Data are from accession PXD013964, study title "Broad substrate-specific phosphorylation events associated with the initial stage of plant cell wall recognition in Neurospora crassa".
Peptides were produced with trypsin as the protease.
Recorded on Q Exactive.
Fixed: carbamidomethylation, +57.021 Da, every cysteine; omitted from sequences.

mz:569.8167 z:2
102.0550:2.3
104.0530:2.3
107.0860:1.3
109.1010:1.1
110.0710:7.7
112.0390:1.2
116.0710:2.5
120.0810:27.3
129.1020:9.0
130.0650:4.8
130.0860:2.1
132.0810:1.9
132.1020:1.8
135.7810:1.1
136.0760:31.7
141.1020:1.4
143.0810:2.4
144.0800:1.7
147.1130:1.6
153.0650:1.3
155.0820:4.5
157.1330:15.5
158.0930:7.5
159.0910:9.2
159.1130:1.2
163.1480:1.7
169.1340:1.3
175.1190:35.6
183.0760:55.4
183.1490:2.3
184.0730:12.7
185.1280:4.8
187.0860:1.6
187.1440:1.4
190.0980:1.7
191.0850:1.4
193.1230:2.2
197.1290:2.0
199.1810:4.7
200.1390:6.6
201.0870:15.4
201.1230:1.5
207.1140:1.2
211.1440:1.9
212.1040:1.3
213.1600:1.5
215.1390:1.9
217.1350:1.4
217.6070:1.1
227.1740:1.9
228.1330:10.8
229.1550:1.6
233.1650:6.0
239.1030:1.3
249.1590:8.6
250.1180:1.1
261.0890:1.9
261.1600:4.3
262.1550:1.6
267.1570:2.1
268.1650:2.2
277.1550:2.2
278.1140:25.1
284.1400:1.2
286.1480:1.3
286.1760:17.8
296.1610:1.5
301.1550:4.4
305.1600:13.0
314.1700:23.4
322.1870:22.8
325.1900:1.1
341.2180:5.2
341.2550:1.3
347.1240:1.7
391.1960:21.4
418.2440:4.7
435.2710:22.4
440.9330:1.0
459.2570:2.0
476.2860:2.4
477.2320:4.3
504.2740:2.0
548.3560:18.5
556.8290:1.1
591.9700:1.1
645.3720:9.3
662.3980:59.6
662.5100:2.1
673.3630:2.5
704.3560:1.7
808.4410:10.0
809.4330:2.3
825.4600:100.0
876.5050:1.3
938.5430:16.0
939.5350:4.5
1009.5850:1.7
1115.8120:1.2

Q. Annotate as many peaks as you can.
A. 825.4600 -> y6; 662.3980 -> y5; 183.0760 -> b2-H2O; 175.1190 -> y1; 136.0760 -> imm Y; 120.0810 -> imm F; 278.1140 -> YN internal; 314.1700 -> b3; 322.1870 -> y2; 435.2710 -> y3; 391.1960 -> LYN internal; 548.3560 -> y4; 286.1760 -> a3; 938.5430 -> y7; 157.1330 -> AL-CO internal; 201.0870 -> b2; 305.1600 -> y2-NH3; 228.1330 -> NL internal; 808.4410 -> y6-NH3; 645.3720 -> y5-NH3; 249.1590 -> LY-CO internal; 158.0930 -> y1-NH3; 200.1390 -> NL-CO internal; 233.1650 -> IF-CO internal; 341.2180 -> NLI internal; 185.1280 -> AL internal; 199.1810 -> LI-CO internal; 418.2440 -> y3-NH3; 477.2320 -> b4; 261.1600 -> IF internal; 102.0550 -> a1; 277.1550 -> LY internal; 227.1740 -> LI internal; 1009.5850 -> y8; 704.3560 -> b6; 296.1610 -> b3-H2O; 250.1180 -> YN-CO internal

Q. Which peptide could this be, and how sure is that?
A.
1. [Acetyl]-SALYNLIFR - 99%

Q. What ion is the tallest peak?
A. m/z 825.4600 is identified as y6, representing the last 6 residues (YNLIFR), charge 1+.

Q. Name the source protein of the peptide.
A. Cytochrome b-c1 complex subunit 9, mitochondrial (qcr9, Q7SGT7), residues 2 to 10.

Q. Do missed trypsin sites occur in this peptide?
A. None.